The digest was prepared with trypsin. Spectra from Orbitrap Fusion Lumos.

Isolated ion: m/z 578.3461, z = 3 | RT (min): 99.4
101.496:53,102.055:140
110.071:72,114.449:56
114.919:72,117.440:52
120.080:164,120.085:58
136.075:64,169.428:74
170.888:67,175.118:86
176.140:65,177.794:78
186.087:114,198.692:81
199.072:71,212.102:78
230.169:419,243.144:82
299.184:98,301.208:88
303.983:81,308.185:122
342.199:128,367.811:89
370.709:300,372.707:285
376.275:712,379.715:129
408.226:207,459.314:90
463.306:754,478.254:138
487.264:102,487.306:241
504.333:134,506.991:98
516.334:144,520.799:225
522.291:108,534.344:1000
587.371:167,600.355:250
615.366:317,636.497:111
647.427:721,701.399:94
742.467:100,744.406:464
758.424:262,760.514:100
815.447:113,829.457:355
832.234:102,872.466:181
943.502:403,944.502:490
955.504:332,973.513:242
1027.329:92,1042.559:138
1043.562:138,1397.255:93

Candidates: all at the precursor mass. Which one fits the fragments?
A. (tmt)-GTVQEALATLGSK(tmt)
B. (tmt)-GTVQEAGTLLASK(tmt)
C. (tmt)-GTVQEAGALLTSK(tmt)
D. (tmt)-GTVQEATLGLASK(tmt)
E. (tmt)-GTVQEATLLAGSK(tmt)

Answer: B ((tmt)-GTVQEAGTLLASK(tmt)).

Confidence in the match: 99%
Fragment annotation: y1 (376.275), y2 (463.306), y3 (534.344), y4 (647.427), y5 (760.514), b3 (487.306), b4 (615.366), b5 (744.406), b6 (815.447), b7 (872.466), b8 (973.513), y3-H2O (516.334), b8-H2O (955.504), a3 (459.314), a4 (587.371), E immonium (102.055), tag ion (230.169)